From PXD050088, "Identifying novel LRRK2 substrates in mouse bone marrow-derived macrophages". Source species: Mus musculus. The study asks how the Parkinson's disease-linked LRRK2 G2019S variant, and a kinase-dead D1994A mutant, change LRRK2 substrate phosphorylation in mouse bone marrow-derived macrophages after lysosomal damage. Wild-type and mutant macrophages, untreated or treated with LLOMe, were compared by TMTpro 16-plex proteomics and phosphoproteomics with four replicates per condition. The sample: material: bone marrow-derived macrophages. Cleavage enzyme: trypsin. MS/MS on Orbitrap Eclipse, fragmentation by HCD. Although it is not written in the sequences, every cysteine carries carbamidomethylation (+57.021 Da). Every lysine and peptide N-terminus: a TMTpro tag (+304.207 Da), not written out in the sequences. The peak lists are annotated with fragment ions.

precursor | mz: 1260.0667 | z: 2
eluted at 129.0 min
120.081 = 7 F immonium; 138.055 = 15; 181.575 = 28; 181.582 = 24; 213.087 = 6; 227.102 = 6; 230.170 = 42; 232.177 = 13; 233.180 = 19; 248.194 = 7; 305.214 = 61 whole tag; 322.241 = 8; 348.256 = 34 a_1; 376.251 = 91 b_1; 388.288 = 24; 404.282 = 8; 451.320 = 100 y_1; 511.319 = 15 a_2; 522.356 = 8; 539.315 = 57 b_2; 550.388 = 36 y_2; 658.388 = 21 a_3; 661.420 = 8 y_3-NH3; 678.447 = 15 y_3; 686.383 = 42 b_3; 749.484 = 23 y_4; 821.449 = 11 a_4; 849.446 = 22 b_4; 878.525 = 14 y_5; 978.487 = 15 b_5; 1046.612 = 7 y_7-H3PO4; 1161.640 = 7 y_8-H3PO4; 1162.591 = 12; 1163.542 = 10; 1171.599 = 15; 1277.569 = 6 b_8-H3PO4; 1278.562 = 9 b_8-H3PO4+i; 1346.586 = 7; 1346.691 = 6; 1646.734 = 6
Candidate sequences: {"AYFYES[Phospho]DDS[Phospho]VEAQVK": 0.99}
Modifications: phosphorylation on S6 and phosphorylation on S9
Elemental formula: C94[13C]14H163N19[15N]4O41P2
Mass error: -0.6 ppm
Explained intensity: 69%
Bonds covered: 10 of 14
Stretches of unproven order: S6-V10